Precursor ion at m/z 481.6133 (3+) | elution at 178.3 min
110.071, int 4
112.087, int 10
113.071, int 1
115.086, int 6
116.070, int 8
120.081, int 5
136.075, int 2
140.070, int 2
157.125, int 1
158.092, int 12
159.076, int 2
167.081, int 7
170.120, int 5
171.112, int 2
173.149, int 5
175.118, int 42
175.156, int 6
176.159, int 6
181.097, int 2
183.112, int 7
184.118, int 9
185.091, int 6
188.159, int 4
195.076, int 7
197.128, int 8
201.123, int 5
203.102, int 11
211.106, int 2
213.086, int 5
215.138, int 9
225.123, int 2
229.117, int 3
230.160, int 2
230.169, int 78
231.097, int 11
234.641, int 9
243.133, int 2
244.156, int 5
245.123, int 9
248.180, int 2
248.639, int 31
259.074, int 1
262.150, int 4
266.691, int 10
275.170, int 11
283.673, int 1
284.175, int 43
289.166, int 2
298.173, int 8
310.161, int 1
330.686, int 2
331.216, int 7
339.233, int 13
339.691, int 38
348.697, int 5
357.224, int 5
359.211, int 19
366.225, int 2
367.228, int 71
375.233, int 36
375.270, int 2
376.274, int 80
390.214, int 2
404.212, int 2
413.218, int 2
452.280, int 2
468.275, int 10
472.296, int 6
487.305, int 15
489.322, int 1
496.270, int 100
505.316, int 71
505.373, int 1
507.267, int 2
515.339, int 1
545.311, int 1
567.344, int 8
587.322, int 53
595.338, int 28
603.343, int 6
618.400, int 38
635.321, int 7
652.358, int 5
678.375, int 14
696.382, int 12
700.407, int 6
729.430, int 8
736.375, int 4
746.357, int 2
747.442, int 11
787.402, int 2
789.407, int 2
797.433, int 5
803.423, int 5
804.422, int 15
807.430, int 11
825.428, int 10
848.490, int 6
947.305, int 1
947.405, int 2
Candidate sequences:
- [+229.1629]-HEVTELEK[+229.1629] - 0.99
PTMs: a TMT 6/10/11-plex tag on the N-terminus and a TMT 6/10/11-plex tag on K8 | Formula: C58[13C]8H109N13[15N]2O20 | Monoisotopic mass: 1441.8182 Da | Precursor error: -0.1 ppm | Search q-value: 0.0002 | Taxon: Chlamydomonas reinhardtii | Neutral mass: 1441.818 Da
Ion assignments:
H immonium 110.071
internal-VT-18 183.112
b1(2+) 184.118
internal-VT 201.123
internal-TE-28 203.102
internal-EV-18 211.106
internal-TE-18 213.086
internal-EL-28 215.138
internal-EL-18 225.123
internal-EV 229.117
cleaved tag 230.169
internal-TE 231.097
internal-EL 243.133
y2-18(2+) 244.156
b2(2+) 248.639
b3-18(2+) 289.166
b3(2+) 298.173
a1 339.233
b4-18(2+) 339.691
b4(2+) 348.697
b1 367.228
y1 376.274
b5-18(2+) 404.212
b5(2+) 413.218
a2 468.275
y2-18 487.305
b2 496.270
y2 505.316
a3 567.344
b3 595.338
y3 618.400
b4-18 678.375
b4 696.382
y4-18 729.430
y4 747.442
a5 797.433
b5 825.428
y5 848.490

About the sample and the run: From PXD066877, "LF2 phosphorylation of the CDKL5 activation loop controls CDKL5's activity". Taxonomy: Chlamydomonas reinhardtii. Sample details: method: TMT 6-plex, Q Exactive Plus. The sample was digested using trypsin. Fragmented by HCD.